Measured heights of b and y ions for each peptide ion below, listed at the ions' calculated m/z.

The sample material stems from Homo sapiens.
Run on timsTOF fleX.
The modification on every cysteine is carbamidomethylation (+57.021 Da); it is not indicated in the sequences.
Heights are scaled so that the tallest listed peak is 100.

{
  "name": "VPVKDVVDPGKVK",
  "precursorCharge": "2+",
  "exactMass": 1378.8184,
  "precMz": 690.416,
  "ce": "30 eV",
  "ions": [[296.197,38,"b3"],[424.292,18,"b4"],[528.350,100,"y5"],[643.377,19,"y6"],[742.446,17,"y7"],[841.514,15,"y8"],[852.483,8,"b8"],[1134.652,23,"b11"]]
}

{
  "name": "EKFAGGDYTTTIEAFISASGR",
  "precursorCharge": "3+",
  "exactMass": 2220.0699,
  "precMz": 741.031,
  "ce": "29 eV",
  "ions": [[319.172,34,"y3"],[390.210,43,"y4"],[404.719,49,"y8²⁺"],[469.241,37,"y9²⁺"],[477.242,34,"y5"],[525.783,35,"y10²⁺"],[590.326,100,"y6"],[707.330,38,"b13²⁺"],[737.394,78,"y7"],[742.849,57,"b14²⁺"],[808.431,48,"y8"],[816.383,42,"b15²⁺"],[868.384,69,"b8"],[872.925,35,"b16²⁺"],[873.421,69,"y17²⁺"],[916.441,53,"b17²⁺"],[937.474,33,"y9"],[951.960,30,"b18²⁺"],[1050.558,16,"y10"],[1070.479,39,"b10"],[1284.611,17,"b12"],[1484.690,29,"b14"]]
}

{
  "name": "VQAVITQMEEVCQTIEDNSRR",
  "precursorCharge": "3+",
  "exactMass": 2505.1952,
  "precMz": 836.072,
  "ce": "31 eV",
  "ions": [[228.134,36,"b2"],[299.171,100,"b3"],[398.240,48,"b4"],[511.324,23,"b5"],[612.372,35,"b6"],[740.430,9,"b7"],[818.373,44,"y13²⁺"],[871.471,23,"b8"],[883.893,45,"y14²⁺"],[947.923,41,"y15²⁺"],[998.447,77,"y16²⁺"],[1000.513,11,"b9"],[1054.989,61,"y17²⁺"],[1104.523,36,"y18²⁺"],[1140.041,27,"y19²⁺"],[1204.071,27,"y20²⁺"]]
}

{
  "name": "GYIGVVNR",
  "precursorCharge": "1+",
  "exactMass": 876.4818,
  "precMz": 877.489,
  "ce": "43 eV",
  "ions": [[334.176,64,"b3"],[490.266,100,"b5"],[589.334,74,"b6"],[703.377,85,"b7"],[820.468,73,"y7"]]
}

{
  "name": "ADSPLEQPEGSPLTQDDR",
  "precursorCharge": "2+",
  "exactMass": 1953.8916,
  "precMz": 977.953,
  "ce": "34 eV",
  "ions": [[405.173,100,"y3"],[741.341,88,"b7"],[967.437,33,"b9"],[988.469,62,"y9"],[1214.565,75,"y11"],[1471.666,13,"y13"]]
}

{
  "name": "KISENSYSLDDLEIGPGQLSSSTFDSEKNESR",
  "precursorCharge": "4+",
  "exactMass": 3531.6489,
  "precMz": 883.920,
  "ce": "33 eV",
  "ions": [[626.788,63,"b11²⁺"],[633.331,18,"y5"],[683.330,56,"b12²⁺"],[747.852,41,"b13²⁺"],[793.868,71,"y14²⁺"],[804.394,70,"b14²⁺"],[832.904,100,"b15²⁺"],[934.935,72,"y17²⁺"],[963.445,88,"y18²⁺"],[964.433,50,"y8"],[1019.987,68,"y19²⁺"],[1084.509,73,"y20²⁺"],[1252.569,29,"b11"],[1494.696,42,"b13"],[1664.801,56,"b15"]]
}